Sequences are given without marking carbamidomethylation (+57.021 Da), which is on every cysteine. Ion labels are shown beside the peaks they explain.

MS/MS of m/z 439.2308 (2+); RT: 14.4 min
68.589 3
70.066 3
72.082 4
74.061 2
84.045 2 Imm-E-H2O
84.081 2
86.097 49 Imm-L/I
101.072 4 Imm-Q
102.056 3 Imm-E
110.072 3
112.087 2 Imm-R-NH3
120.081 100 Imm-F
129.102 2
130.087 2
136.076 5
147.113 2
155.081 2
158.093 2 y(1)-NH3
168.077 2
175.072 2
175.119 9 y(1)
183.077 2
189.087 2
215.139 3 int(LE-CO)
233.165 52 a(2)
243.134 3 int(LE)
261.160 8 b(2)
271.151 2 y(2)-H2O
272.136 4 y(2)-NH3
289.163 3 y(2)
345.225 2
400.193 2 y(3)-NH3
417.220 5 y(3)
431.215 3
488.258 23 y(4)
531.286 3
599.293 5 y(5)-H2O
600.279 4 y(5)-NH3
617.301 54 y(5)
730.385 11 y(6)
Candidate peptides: {"FLEAQNR": "confident"}
Formula: C38H60N12O12
Intensity explained: 89%
Backbone bonds with an ion: 6 of 6

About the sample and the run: The peptides result from digestion with trypsin. For these spectra the fragmentation method was HCD.